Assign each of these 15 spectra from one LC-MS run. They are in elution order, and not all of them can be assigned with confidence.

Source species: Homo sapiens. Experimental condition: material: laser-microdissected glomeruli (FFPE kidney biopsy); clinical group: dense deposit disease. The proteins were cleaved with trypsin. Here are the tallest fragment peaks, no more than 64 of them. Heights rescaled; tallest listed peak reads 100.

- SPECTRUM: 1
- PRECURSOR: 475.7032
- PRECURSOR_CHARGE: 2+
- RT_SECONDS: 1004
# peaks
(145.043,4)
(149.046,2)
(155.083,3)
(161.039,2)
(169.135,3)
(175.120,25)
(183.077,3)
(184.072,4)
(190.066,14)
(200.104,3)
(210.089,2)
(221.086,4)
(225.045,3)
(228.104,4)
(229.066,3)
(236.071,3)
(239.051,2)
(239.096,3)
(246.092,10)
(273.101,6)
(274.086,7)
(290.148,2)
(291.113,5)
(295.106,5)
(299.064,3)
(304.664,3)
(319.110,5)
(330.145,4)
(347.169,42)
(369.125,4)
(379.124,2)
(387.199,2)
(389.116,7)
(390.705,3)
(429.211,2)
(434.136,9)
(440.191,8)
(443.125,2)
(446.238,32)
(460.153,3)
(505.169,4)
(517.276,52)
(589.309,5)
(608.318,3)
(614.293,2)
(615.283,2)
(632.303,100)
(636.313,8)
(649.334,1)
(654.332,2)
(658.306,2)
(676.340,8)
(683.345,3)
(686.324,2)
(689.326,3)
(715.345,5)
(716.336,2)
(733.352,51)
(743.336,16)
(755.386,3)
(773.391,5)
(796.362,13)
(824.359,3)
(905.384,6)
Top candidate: (cam)-C(cam)TDAVGDR
Reliability: 0.75
Matched peaks: y1 = 175.120, a1 = 190.066, y2 = 290.148, a2 = 291.113, b2 = 319.110, y3-NH3 = 330.145, y3 = 347.169, y4-NH3 = 429.211, b3 = 434.136, y4 = 446.238, b4 = 505.169, y5 = 517.276, y6-H2O = 614.293, y6-NH3 = 615.283, y6 = 632.303, y7-H2O = 715.345, y7 = 733.352

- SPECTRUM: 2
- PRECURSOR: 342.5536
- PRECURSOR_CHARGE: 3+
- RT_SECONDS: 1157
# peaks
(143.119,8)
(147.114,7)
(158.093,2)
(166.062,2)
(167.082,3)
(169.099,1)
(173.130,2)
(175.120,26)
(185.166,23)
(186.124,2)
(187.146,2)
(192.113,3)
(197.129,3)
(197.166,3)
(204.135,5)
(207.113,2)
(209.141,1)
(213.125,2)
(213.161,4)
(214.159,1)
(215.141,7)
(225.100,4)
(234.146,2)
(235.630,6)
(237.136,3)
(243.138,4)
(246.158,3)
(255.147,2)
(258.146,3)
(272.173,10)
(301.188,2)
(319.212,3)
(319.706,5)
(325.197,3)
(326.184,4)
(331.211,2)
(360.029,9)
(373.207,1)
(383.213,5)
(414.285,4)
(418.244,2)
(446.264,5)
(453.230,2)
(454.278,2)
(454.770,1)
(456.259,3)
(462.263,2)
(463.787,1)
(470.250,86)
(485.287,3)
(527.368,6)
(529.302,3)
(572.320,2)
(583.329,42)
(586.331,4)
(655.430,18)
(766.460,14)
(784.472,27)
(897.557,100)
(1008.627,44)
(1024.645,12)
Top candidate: KLEQLK(me)PR
Reliability: 0.90
Mods: methylation on K6
Chemical formula: C46H84N14O12
Matched peaks: y1-NH3 = 158.093, y1 = 175.120, y2-NH3 = 255.147, y2 = 272.173, y5-NH3^2 = 319.706, y3 = 414.285, y4 = 527.368, y5 = 655.430, y6-H2O = 766.460, y6 = 784.472, y7 = 897.557

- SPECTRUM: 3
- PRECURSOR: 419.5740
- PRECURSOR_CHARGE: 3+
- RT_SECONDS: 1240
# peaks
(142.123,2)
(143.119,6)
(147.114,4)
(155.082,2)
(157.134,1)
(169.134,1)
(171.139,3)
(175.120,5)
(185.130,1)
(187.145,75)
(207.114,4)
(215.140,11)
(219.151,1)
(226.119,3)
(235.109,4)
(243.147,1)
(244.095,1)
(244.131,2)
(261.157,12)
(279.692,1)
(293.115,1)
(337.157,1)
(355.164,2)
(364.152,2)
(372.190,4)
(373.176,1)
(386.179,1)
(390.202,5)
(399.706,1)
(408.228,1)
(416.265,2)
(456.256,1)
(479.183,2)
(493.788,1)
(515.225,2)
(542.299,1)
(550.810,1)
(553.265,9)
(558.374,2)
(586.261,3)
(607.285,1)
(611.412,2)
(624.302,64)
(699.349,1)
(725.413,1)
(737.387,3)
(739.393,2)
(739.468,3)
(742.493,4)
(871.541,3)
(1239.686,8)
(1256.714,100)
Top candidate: NRDEAIK(me)QLR
Reliability: 0.40
Matched peaks: y1 = 175.120, y4^2 = 279.692, b3 = 386.179, y3 = 416.265, y8^2 = 493.788, b4 = 515.225, y4 = 558.374, b5 = 586.261, b6 = 699.349, y6 = 742.493, y7 = 871.541, precursor = 1256.714

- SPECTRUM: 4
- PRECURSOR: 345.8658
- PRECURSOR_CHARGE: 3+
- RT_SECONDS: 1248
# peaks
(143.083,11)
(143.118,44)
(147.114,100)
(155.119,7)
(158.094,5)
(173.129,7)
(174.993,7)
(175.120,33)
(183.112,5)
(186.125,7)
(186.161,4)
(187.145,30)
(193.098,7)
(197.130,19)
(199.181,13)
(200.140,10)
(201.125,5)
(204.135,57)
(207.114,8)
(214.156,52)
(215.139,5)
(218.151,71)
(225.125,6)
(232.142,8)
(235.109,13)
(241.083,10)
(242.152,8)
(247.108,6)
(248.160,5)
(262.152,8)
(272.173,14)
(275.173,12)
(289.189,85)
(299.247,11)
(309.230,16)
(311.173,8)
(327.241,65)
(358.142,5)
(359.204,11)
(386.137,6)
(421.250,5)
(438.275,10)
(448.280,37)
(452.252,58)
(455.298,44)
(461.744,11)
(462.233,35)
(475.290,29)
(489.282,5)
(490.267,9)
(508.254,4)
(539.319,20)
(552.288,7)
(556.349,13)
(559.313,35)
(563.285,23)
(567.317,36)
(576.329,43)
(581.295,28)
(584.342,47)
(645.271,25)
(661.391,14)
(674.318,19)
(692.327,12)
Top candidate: K(me)ALQEYAAK
Reliability: 0.90
Mods: methylation on K1
Chemical formula: C47H78N12O14
Matched peaks: internal AA = 143.083, y1 = 147.114, b3-H2O^2 = 155.119, a2 = 186.161, b2-NH3 = 197.130, y2-H2O = 200.140, y2-NH3 = 201.125, internal YA-CO = 207.114, b2 = 214.156, y2 = 218.151, internal YA = 235.109, internal LQ = 242.152, y3 = 289.189, a3 = 299.247, b3-H2O = 309.230, b3 = 327.241, b4-NH3 = 438.275, y4 = 452.252, b4 = 455.298, a5 = 556.349, y5-H2O = 563.285, b5-NH3 = 567.317, y5 = 581.295, b5 = 584.342, y6-NH3 = 692.327

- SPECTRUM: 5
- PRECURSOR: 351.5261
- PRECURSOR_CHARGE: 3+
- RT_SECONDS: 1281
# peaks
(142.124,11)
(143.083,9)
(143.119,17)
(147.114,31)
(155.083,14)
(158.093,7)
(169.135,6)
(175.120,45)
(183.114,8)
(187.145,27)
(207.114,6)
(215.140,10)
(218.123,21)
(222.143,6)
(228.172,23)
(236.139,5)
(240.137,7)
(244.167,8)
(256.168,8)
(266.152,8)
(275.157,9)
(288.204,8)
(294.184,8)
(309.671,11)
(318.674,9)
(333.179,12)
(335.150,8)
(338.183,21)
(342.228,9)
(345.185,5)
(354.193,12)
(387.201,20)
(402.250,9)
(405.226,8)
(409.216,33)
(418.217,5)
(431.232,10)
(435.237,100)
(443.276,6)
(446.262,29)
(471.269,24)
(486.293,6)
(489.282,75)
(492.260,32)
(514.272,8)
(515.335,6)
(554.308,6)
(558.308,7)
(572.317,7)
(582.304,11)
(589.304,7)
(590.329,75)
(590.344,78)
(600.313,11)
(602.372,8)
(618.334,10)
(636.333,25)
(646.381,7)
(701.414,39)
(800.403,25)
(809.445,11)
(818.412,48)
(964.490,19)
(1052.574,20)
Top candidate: RK(cam)EFPYR
Reliability: 0.40
Alternative assignments: (cam)-RKEFPYR (prob. 0.15)
The doubt is over which residue is modified.
Matched peaks (best match): y1-NH3 = 158.093, y1 = 175.120, y3^2 = 218.123, b3^2 = 236.139, b4^2 = 309.671, y2 = 338.183, b2 = 342.228, y3 = 435.237, a3 = 443.276, b3 = 471.269, y4 = 582.304, a4 = 590.344, b4 = 618.334, precursor = 1052.574

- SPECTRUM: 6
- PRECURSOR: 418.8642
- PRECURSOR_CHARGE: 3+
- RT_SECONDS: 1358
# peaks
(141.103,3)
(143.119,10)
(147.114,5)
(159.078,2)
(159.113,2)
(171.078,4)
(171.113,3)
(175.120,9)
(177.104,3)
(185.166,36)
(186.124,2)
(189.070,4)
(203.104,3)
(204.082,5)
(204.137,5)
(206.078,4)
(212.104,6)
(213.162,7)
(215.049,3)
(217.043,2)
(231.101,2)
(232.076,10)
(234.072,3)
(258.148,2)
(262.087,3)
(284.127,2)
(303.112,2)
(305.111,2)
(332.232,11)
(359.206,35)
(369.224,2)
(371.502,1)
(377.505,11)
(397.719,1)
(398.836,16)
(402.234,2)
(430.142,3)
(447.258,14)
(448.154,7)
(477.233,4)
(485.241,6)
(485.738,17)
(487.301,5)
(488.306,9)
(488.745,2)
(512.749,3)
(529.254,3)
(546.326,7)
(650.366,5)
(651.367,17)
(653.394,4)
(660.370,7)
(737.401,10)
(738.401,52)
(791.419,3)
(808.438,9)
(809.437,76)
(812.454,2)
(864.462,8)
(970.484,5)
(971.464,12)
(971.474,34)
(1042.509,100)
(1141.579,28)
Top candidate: C(cam)TEGFNVDK(cam)K
Reliability: 0.30
Alternative assignments: C(cam)TEGFNVDKK(cam) (prob. 0.10)
The doubt is over which residue is modified.
Matched peaks (best match): y1 = 147.114, b2 = 262.087, y2 = 332.232, b4-H2O = 430.142, y3 = 447.258, b4 = 448.154, y8-NH3^2 = 488.745, y4 = 546.326, y5 = 660.370, y7 = 864.462

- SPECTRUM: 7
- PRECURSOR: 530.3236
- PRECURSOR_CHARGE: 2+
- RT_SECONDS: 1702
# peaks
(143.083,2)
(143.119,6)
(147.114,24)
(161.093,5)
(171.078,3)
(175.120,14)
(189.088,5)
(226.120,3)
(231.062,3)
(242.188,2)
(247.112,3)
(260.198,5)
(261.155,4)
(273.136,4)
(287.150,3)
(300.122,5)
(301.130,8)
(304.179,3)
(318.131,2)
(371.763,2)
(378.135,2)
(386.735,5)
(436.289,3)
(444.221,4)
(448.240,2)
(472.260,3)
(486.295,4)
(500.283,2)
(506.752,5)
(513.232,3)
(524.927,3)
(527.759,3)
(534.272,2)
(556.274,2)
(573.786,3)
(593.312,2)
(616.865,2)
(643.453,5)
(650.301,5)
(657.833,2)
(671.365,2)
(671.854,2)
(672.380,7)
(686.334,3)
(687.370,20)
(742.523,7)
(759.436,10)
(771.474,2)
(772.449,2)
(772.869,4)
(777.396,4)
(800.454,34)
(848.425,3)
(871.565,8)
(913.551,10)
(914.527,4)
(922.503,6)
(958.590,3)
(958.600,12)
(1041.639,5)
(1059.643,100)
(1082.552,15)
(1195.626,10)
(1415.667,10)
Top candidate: TSEVK(me)QLIK
Reliability: 0.90
Mods: methylation on K5
Chemical formula: C47H86N12O15
Matched peaks: y1 = 147.114, a2 = 161.093, b2-H2O = 171.078, b2 = 189.088, y2-H2O = 242.188, y2 = 260.198, b3-H2O = 300.122, b3 = 318.131, y6^2 = 371.763, y7^2 = 436.289, y5 = 643.453, b6 = 687.370, y6 = 742.523, b7 = 800.454, y7 = 871.565, y8 = 958.590, precursor = 1059.643

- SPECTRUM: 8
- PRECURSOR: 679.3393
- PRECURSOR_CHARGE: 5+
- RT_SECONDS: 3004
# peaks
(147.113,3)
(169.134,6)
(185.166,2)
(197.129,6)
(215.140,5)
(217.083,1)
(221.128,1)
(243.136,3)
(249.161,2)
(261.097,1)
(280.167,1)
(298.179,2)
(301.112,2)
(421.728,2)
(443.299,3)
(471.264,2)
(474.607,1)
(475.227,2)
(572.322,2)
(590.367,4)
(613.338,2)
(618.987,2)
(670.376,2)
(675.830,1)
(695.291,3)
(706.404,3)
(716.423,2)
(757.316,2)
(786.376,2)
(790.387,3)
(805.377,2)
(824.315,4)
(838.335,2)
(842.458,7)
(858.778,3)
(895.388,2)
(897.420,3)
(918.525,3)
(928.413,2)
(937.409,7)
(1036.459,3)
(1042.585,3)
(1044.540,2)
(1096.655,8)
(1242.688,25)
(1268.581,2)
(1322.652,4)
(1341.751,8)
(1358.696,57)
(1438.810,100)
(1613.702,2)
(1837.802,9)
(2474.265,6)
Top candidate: LESEETMVLEAHDAQGDVPVTVTVHDFPGK(me)K
Reliability: 0.40
Matched peaks: y1 = 147.113, internal VP-CO = 169.134, internal VP = 197.129, a2 = 215.140, internal ES = 217.083, b2 = 243.136, internal PVT-H2O = 280.167, internal PVT = 298.179, y7^2 = 421.728, y4 = 443.299, y8^2 = 471.264, y5 = 590.367, y17^3 = 613.338, y7 = 842.458, b17^2 = 928.413, y9 = 1042.585, y11 = 1242.688, y12 = 1341.751, y13 = 1438.810, b17-H2O = 1837.802, y23 = 2474.265

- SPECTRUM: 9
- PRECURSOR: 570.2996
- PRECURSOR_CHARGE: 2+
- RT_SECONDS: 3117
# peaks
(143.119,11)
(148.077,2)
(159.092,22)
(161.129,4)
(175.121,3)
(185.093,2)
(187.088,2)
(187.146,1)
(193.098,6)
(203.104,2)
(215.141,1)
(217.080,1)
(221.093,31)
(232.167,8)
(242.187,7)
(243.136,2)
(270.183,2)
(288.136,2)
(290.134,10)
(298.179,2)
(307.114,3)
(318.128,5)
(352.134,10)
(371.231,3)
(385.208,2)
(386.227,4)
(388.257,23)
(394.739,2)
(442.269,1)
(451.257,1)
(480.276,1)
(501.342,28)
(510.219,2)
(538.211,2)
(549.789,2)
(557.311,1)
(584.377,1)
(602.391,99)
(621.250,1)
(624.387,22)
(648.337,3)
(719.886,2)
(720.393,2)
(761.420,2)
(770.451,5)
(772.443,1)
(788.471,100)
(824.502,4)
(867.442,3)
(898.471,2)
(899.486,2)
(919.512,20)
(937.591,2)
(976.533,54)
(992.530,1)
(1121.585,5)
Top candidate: YGMWTIKAK(ac)
Reliability: 0.80
Alternative assignments: YGMWTIK(ac)AK (prob. 0.10)
The doubt is over which residue is modified.
Matched peaks (best match): K(ac) immonium = 143.119, W immonium = 159.092, internal TI-CO = 187.146, a2 = 193.098, internal TI = 215.141, b2 = 221.093, internal IK = 242.187, y2-NH3 = 243.136, internal WT = 288.136, internal MW-CO = 290.134, internal MW = 318.128, b3 = 352.134, y3-NH3 = 371.231, y6-NH3^2 = 386.227, y3 = 388.257, y6^2 = 394.739, y7-H2O^2 = 451.257, y4 = 501.342, a4 = 510.219, b4 = 538.211, y5-H2O = 584.377, y5 = 602.391, b5-H2O = 621.250, y6 = 788.471, y7 = 919.512, y8 = 976.533

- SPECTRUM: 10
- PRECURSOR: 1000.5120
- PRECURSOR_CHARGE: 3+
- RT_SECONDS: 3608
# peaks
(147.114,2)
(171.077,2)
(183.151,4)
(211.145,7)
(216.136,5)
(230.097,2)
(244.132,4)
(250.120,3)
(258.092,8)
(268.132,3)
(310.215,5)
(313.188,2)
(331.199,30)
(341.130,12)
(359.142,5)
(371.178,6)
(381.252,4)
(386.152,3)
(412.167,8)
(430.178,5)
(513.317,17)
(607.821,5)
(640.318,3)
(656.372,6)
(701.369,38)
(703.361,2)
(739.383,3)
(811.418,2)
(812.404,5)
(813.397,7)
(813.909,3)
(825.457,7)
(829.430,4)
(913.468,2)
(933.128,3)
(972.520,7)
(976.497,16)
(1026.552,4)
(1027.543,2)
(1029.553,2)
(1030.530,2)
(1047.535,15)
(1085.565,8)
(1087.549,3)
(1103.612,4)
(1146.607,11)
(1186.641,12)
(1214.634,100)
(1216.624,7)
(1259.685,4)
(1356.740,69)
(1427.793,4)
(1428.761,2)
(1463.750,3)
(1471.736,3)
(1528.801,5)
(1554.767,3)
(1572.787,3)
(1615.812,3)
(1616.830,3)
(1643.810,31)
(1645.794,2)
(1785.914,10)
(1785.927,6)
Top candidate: (cam)-SVLRPSQFGGQPC(cam)TAPLVAFQPC(cam)IPSK
Reliability: 0.65
Matched peaks: y1 = 147.114, internal PL-CO = 183.151, internal PL = 211.145, a2 = 216.136, internal PC(cam)-CO = 230.097, b2 = 244.132, internal PC(cam) = 258.092, internal PLV = 310.215, y3-H2O = 313.188, y3 = 331.199, internal PC(cam)T-H2O = 341.130, internal PC(cam)T = 359.142, internal PC(cam)I = 371.178, internal APLV = 381.252, internal QPC(cam) = 386.152, internal PC(cam)TA = 430.178, b4 = 513.317, b11^2 = 607.821, internal PC(cam)TAPL = 640.318, y6 = 701.369, y7-H2O = 811.418, y7-NH3 = 812.404, b15-H2O^2 = 813.397, b7 = 825.457, y7 = 829.430, b8 = 972.520, y8 = 976.497, b9 = 1029.553, y9 = 1047.535, y10 = 1146.607, a11 = 1186.641, b11 = 1214.634, y11 = 1259.685, y12 = 1356.740, y13 = 1427.793, b13 = 1471.736, b14-H2O = 1554.767, a15 = 1615.812, b15 = 1643.810, y16 = 1785.914

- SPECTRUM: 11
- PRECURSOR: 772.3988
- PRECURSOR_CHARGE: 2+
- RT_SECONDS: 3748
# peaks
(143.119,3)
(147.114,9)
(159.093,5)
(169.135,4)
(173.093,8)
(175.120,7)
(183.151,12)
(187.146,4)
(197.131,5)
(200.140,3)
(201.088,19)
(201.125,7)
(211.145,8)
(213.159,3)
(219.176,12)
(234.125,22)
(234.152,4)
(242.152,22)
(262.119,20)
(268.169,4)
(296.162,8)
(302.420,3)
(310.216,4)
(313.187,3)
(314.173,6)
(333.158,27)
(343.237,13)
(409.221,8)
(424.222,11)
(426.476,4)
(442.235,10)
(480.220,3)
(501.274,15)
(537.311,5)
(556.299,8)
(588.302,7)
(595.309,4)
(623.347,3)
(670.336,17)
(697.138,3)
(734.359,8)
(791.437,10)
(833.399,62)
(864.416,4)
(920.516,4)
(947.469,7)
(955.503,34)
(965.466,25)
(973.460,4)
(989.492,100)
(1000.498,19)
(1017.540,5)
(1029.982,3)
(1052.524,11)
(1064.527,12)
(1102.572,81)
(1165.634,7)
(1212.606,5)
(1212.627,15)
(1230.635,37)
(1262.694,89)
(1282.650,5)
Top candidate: EALQIK(fo)YNFSFR
Reliability: 0.90
Mods: formylation on K6
Chemical formula: C72H106N18O20
Matched peaks: a2 = 173.093, y1 = 175.120, b2 = 201.088, internal NF-CO = 234.125, internal LQ = 242.152, internal NF = 262.119, b3-H2O = 296.162, internal ALQ = 313.187, b3 = 314.173, y3 = 409.221, b4-H2O = 424.222, b4 = 442.235, b5-H2O = 537.311, y5 = 670.336, y6 = 833.399, y7 = 989.492, y8 = 1102.572, y9-H2O = 1212.627, y9 = 1230.635

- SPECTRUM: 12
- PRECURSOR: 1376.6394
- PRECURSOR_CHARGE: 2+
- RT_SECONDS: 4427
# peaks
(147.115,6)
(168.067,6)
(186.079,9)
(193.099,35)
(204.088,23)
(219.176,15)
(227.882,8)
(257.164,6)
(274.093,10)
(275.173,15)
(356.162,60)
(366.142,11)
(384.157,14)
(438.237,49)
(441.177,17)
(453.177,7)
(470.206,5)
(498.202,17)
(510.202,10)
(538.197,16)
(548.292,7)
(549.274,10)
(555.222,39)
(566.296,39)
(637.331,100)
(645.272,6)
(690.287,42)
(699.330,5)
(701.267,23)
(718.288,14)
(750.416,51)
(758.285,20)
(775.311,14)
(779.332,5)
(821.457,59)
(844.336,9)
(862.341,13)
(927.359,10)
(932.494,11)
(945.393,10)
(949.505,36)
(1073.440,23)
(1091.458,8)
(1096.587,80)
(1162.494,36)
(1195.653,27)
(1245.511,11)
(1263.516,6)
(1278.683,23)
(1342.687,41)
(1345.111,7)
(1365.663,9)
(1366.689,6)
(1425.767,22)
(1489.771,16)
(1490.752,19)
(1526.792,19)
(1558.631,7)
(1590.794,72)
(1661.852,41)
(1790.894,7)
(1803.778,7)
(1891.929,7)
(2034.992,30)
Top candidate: (cam)-YYGGGYGSTQATFM(ox)VFQALAQYQK
Reliability: 0.75
Matched peaks: y1 = 147.115, a1 = 193.099, y2-H2O = 257.164, y2 = 275.173, a2 = 356.162, b2-H2O = 366.142, b2 = 384.157, y3 = 438.237, b3 = 441.177, a4 = 470.206, b4 = 498.202, y4-NH3 = 549.274, b5 = 555.222, y4 = 566.296, y5 = 637.331, a6 = 690.287, b6 = 718.288, y6 = 750.416, b7 = 775.311, y7 = 821.457, b8-H2O = 844.336, b8 = 862.341, y8-NH3 = 932.494, b9-H2O = 945.393, y8 = 949.505, b10-H2O = 1073.440, b10 = 1091.458, y9 = 1096.587, b11 = 1162.494, y10 = 1195.653, b12-H2O = 1245.511, b12 = 1263.516, y11-CH4SO = 1278.683, y11 = 1342.687, y12-CH4SO = 1425.767, y12 = 1489.771, y13 = 1590.794, y14 = 1661.852, b16 = 1803.778, y18 = 2034.992

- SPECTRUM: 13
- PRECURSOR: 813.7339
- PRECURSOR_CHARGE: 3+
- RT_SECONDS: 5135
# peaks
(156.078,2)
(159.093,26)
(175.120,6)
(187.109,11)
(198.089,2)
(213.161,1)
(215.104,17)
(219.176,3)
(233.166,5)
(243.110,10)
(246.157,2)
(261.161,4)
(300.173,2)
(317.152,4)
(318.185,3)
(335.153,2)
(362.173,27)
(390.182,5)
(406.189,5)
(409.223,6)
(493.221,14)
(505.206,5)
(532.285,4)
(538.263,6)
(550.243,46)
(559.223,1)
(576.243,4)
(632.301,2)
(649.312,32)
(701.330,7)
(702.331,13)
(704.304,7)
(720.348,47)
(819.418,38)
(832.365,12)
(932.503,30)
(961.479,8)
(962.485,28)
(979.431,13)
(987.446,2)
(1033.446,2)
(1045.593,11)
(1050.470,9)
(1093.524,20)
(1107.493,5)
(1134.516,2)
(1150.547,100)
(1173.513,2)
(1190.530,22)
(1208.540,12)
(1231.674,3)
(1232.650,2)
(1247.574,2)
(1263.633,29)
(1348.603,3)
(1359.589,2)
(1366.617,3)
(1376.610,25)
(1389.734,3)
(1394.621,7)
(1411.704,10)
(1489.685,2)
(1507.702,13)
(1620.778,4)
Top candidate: (cam)-ANFDAQQFAGTWLLVAVGSAC(cam)R
Reliability: 0.70
Matched peaks: W immonium = 159.093, y1 = 175.120, internal LV = 213.161, b2 = 243.110, internal WL = 300.173, y2 = 335.153, b3 = 390.182, y3 = 406.189, y4 = 493.221, b4 = 505.206, y5 = 550.243, b5-NH3 = 559.223, b5 = 576.243, y6 = 649.312, b6 = 704.304, y7 = 720.348, y8 = 819.418, b7 = 832.365, y9 = 932.503, b8 = 979.431, b9-NH3 = 1033.446, y10 = 1045.593, b9 = 1050.470, b10 = 1107.493, b11-H2O = 1190.530, b11 = 1208.540, y11 = 1231.674, a12 = 1366.617, b12-H2O = 1376.610, y13 = 1389.734, b12 = 1394.621, b13-H2O = 1489.685, b13 = 1507.702, b14 = 1620.778

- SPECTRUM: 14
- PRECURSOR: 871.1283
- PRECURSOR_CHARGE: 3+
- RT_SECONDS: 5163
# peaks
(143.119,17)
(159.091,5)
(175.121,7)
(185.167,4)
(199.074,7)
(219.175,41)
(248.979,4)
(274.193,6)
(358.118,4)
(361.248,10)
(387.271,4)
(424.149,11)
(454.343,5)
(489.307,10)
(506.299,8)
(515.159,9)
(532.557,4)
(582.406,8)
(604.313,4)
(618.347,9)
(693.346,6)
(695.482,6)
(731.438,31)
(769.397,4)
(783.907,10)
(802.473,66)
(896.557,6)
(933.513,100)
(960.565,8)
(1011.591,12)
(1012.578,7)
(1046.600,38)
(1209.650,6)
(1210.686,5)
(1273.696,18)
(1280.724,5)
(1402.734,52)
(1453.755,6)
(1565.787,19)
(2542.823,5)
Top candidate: LVK(me)VQLSNDFDEYIMAIEQTIK
Reliability: 0.85
Mods: methylation on K3
Chemical formula: C118H191N27O37S
Matched peaks: a2 = 185.167, y3 = 361.248, b4 = 454.343, y4 = 489.307, b9^2 = 506.299, b5 = 582.406, y5 = 618.347, b12-NH3^2 = 693.346, b6 = 695.482, y6 = 731.438, y7 = 802.473, b8 = 896.557, y8 = 933.513, b9 = 1011.591, y9 = 1046.600, y10 = 1209.650, b11 = 1273.696, b12 = 1402.734, y12 = 1453.755, b13 = 1565.787

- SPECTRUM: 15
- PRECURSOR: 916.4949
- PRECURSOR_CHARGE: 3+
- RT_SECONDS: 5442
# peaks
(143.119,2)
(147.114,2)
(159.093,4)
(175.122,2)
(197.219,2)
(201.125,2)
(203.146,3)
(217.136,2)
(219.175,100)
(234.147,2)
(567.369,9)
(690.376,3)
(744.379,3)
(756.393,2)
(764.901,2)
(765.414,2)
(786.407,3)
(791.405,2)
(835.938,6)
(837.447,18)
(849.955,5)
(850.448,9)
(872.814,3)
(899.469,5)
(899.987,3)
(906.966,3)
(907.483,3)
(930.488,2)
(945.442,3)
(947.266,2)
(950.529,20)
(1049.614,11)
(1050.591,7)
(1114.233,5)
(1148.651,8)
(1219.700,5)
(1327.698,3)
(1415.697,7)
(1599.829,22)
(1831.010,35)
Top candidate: IK(me)EDEDDKTVLDLAVVLFETATLR
Reliability: 0.10
Alternative assignments: IKEDEDDK(me)TVLDLAVVLFETATLR (prob. 0.10)
The doubt is over which residue is modified.
Matched peaks (best match): y1 = 175.122, y6 = 690.376, b13^2 = 764.901, b14-H2O^2 = 791.405, y7 = 837.447, b15^2 = 849.955, b16^2 = 899.469, y8 = 950.529, y9 = 1049.614, y10 = 1148.651, y11 = 1219.700, b12 = 1415.697, b14 = 1599.829